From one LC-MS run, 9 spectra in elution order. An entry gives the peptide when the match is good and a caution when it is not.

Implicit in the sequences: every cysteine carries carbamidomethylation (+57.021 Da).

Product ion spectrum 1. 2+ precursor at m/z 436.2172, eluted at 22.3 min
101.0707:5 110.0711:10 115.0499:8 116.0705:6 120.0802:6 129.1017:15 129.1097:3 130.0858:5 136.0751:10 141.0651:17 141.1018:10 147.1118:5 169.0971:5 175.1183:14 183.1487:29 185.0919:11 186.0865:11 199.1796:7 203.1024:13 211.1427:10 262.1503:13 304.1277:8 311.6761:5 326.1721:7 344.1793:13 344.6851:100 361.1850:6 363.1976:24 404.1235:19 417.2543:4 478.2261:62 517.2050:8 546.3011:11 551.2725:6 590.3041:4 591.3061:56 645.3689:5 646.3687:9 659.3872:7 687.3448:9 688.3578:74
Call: not identified

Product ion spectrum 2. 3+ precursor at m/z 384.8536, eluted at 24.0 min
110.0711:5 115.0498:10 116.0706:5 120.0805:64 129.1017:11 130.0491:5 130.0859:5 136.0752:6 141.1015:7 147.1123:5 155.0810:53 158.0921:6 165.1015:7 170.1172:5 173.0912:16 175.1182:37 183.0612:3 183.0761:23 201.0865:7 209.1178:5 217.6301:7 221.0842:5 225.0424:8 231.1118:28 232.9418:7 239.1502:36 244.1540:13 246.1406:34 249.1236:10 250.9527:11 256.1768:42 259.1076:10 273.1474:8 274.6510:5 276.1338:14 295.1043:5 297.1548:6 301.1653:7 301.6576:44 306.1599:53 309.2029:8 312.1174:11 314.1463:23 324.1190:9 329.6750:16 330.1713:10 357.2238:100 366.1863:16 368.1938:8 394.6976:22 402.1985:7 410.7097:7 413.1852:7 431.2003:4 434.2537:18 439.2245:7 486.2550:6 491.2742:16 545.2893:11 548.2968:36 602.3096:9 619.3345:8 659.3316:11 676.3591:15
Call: EAEFQK[+114.0429]MR 0.85; other 0.15
Calculated mass: 1151.5393 Da; Matched intensity: 29%; Cleavages seen: 5 of 7; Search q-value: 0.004; Order not fixed by the main ion series: E1-A2, E3-F4
Peaks accounted for:
  175.1182 y1 +R
  306.1599 y2 +M
  548.2968 y3 +K[+114.0429]
  274.6510 y3 2+
  676.3591 y4 +Q
  201.0865 b2 +EA
  158.0921 y1-NH3
  659.3316 y4-NH3
  330.1713 y4-NH3 2+
  183.0761 b2-H2O
  312.1174 b3-H2O
  173.0912 a2
  120.0805 immonium F

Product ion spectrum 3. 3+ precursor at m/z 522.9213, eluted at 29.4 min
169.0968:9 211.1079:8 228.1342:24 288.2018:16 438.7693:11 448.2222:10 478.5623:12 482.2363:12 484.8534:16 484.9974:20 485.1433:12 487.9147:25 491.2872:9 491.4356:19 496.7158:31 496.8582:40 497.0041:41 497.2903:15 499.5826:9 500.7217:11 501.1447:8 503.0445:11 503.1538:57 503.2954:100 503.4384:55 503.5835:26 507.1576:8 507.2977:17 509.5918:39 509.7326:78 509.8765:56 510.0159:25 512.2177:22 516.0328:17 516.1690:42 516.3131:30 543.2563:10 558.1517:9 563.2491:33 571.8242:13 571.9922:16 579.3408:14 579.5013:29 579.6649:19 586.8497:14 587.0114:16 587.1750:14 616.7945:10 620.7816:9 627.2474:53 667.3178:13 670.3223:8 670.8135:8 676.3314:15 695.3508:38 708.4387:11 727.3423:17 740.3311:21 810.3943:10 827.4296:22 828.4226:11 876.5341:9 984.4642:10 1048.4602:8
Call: LNVKNEELDAM[+15.9949]M[+15.9949]K 0.90
Calculated mass: 1565.7429 Da; Matched intensity: 19%; Cleavages seen: 6 of 12; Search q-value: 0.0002; Order not fixed by the main ion series: K4-E7, A10-K13
Peaks accounted for:
  512.2177 y4
  627.2474 y5 +D
  740.3311 y6 +L
  620.7816 y10 2+
  670.3223 y11 2+ +V
  727.3423 y12 2+ +N
  228.1342 b2 +LN
  827.4296 b7
  448.2222 y4-CH4SO
  563.2491 y5-CH4SO
  676.3314 y6-CH4SO
  1048.4602 y9-CH4SO
  211.1079 b2-NH3
  810.3943 b7-NH3

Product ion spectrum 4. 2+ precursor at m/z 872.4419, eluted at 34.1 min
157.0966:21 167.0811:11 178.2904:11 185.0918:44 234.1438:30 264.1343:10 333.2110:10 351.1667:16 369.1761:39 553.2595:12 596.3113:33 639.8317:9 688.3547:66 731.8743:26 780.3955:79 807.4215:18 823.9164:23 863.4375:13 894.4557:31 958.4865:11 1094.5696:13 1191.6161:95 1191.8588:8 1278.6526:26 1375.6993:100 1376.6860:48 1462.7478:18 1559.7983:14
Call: not identified

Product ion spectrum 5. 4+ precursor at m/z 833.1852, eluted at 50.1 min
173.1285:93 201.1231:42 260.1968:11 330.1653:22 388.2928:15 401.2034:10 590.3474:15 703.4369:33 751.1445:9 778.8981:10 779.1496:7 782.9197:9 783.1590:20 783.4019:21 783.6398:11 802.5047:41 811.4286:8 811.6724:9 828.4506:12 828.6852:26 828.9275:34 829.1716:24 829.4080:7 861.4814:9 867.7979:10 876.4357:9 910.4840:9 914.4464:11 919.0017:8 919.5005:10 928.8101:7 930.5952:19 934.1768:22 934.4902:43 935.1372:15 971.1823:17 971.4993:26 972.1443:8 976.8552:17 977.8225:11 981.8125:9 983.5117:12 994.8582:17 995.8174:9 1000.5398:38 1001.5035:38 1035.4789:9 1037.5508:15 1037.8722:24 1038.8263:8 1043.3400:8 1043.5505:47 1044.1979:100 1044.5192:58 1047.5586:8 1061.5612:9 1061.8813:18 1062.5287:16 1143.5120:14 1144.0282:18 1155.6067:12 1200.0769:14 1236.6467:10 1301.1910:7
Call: unknown

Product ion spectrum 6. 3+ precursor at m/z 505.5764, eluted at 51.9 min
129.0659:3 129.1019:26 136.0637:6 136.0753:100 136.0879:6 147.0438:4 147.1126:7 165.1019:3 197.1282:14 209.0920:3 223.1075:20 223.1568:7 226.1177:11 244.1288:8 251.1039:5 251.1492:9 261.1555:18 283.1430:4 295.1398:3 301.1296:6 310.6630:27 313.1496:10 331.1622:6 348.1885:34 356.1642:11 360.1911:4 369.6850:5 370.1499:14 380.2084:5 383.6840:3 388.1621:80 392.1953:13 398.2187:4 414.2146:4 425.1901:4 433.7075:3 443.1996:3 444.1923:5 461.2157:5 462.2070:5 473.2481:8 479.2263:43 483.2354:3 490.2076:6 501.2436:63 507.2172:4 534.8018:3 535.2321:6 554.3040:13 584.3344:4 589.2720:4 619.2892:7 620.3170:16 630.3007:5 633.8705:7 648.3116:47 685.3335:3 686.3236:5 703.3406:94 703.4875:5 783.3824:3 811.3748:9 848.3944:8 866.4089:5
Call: no peptide assigned

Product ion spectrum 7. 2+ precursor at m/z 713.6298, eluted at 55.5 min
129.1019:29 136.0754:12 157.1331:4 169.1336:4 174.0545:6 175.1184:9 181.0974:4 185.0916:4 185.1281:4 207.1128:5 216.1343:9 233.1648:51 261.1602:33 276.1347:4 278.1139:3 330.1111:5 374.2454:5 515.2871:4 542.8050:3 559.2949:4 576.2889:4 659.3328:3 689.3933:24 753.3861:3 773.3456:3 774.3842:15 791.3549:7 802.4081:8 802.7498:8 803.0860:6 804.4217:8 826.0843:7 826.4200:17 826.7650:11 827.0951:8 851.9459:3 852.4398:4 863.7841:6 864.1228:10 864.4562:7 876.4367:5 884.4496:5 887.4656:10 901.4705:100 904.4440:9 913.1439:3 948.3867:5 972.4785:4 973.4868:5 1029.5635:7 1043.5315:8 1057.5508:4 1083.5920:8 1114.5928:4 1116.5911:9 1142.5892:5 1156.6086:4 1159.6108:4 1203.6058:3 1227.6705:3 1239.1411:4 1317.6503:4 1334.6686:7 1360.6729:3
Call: unidentified

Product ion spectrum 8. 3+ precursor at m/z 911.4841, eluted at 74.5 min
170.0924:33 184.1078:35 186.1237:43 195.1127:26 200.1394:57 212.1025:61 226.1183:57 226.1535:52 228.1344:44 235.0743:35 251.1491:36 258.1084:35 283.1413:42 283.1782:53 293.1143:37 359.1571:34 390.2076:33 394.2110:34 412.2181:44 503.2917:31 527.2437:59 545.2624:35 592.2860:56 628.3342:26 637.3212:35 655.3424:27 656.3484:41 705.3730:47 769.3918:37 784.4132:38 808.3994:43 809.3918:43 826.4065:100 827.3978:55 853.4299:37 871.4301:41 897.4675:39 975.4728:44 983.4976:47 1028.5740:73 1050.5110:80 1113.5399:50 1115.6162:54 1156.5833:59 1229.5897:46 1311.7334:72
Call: unknown

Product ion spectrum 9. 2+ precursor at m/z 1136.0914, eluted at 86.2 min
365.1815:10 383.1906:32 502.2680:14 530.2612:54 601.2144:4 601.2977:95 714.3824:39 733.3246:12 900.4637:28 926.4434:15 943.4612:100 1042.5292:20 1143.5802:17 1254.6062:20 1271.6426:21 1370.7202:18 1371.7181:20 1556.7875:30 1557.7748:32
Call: no peptide assigned

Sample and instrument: The sample was prepared from Mus musculus. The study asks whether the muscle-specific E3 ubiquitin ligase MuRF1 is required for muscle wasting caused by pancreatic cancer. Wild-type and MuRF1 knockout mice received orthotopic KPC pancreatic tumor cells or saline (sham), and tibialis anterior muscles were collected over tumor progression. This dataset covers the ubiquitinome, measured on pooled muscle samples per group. Tibialis anterior muscles pooled per group (3-6 mice), proteins extracted and trypsin digested, diGly (K-ε-GG) peptides enriched with the PTMScan Ubiquitin Remnant Motif kit, LC-MS/MS on Orbitrap Fusion Lumos. Experimental condition: material: tibialis anterior muscle (pooled); extract: diGly (K-ε-GG) ubiquitin remnant peptide enrichment. Protease for the digest: trypsin. Run on Orbitrap Fusion Lumos, fragmented with HCD.